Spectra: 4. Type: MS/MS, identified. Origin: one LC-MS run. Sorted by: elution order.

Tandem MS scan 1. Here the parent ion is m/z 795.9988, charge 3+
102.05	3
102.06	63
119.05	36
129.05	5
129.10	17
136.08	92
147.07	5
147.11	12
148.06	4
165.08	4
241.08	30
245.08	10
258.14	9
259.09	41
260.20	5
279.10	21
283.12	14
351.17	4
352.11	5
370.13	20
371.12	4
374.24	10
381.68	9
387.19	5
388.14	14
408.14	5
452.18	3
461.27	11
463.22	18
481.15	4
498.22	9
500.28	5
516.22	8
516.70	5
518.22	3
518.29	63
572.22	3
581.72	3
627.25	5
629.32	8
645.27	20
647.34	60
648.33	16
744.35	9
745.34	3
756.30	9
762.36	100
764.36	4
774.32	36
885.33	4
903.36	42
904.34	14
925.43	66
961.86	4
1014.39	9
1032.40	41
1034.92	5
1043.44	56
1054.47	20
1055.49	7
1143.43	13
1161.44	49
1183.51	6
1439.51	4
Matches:
- (carb)-EKKEEEEEEEEYDEGSNLK (0.90)
Fragment ions: [(147.11, "y1"), (260.20, "y2"), (374.24, "y3"), (461.27, "y4"), (518.29, "y5"), (647.34, "y6"), (762.36, "y7"), (381.68, "y7^2+"), (925.43, "y8"), (463.22, "y8^2+"), (1054.47, "y9"), (1183.51, "y10"), (1043.44, "y17^2+"), (129.10, "y1-18"), (500.28, "y5-18"), (629.32, "y6-18"), (744.35, "y7-18"), (745.34, "y7-17"), (1034.92, "y17-17^2+"), (241.08, "EE-18 internal"), (245.08, "DE internal"), (258.14, "KE internal"), (259.09, "EE internal"), (279.10, "YD internal"), (370.13, "EEE-18 internal"), (387.19, "KEE internal"), (388.14, "EEE internal"), (408.14, "EYD internal"), (102.06, "imm E"), (136.08, "imm Y")]

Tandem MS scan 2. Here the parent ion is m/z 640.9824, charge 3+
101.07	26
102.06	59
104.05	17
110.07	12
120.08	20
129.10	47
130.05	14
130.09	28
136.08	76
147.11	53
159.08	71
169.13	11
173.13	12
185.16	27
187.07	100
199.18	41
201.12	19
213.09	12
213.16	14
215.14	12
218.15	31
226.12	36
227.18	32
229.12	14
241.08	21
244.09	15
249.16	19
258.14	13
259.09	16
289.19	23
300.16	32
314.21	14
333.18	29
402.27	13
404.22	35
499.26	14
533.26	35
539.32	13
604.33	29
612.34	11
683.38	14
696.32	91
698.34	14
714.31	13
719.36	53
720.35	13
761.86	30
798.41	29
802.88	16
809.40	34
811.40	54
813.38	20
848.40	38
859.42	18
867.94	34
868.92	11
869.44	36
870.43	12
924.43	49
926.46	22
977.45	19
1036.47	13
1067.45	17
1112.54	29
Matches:
- DALVRQDAQDLYEAGEK (0.99)
Fragment ions: [(147.11, "y1"), (333.18, "y3"), (404.22, "y4"), (533.26, "y5"), (696.32, "y6"), (809.40, "y7"), (924.43, "y8"), (761.86, "y13^2+"), (811.40, "y14^2+"), (867.94, "y15^2+"), (187.07, "b2"), (300.16, "b3"), (683.38, "b6"), (798.41, "b7"), (869.44, "b8"), (499.26, "b9^2+"), (1112.54, "b10"), (129.10, "y1-18"), (130.09, "y1-17"), (258.14, "y2-18"), (802.88, "y14-17^2+"), (859.42, "y15-17^2+"), (159.08, "a2"), (185.16, "LV-28 internal"), (201.12, "DL-28 internal"), (213.16, "LV internal"), (229.12, "DL internal"), (244.09, "QD internal"), (101.07, "imm Q"), (102.06, "imm E"), (136.08, "imm Y")]

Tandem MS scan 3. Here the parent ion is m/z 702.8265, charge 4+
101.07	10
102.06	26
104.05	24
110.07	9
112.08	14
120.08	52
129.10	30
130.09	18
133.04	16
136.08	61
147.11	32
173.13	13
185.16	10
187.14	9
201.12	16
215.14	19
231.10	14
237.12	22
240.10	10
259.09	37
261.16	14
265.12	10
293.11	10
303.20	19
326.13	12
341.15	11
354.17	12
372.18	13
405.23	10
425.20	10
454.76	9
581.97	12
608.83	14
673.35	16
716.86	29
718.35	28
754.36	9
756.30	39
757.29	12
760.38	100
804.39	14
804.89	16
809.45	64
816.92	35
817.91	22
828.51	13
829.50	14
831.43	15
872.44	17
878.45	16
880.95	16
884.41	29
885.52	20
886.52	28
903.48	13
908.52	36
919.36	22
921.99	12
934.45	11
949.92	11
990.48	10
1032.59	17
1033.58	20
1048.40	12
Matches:
- GHMVSDEYEQLSSEALEAARIC(cam)ANK (0.99)
Fragment ions: [(147.11, "y1"), (261.16, "y2"), (903.48, "y8"), (608.83, "y11^2+"), (673.35, "y12^2+"), (716.86, "y13^2+"), (760.38, "y14^2+"), (816.92, "y15^2+"), (880.95, "y16^2+"), (326.13, "b3"), (425.20, "b4"), (756.30, "b7"), (919.36, "b8"), (1048.40, "b9"), (129.10, "y1-18"), (130.09, "y1-17"), (872.44, "y16-17^2+"), (101.07, "imm Q"), (102.06, "imm E"), (104.05, "imm M"), (110.07, "imm H"), (133.04, "imm C(cam)"), (136.08, "imm Y")]

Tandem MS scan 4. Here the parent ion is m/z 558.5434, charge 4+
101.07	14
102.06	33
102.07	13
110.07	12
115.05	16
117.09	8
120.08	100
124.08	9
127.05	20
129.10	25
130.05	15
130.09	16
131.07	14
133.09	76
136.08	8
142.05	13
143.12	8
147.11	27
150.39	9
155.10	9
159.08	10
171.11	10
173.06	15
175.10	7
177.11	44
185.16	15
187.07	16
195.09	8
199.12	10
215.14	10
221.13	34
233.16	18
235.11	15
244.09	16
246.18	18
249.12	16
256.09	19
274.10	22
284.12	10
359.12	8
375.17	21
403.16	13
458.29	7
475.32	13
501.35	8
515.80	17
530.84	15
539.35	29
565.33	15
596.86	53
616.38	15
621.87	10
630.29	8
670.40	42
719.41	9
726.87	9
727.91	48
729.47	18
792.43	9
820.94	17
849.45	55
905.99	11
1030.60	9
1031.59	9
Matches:
- GDTFLGGEDFDQALLRHIVK (0.99)
Fragment ions: [(147.11, "y1"), (246.18, "y2"), (475.32, "y8^2+"), (539.35, "y9^2+"), (596.86, "y10^2+"), (670.40, "y11^2+"), (727.91, "y12^2+"), (792.43, "y13^2+"), (820.94, "y14^2+"), (849.45, "y15^2+"), (905.99, "y16^2+"), (173.06, "b2"), (274.10, "b3"), (129.10, "y1-18"), (130.09, "y1-17"), (530.84, "y9-17^2+"), (256.09, "b3-18"), (403.16, "b4-18"), (630.29, "b7-18"), (115.05, "GG internal"), (143.12, "LG-28 internal"), (159.08, "GE-28 internal"), (171.11, "LG internal"), (187.07, "GE internal"), (221.13, "TF-28 internal"), (244.09, "DQ internal"), (249.12, "TF internal"), (101.07, "imm Q"), (102.06, "imm E"), (110.07, "imm H"), (120.08, "imm F")]

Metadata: Biological source: Homo sapiens. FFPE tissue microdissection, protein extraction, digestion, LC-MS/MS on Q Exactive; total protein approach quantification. Recorded for this sample: material: colorectal tissue, microdissected cells (FFPE); clinical group: cancer. The peptide ions were fragmented by HCD.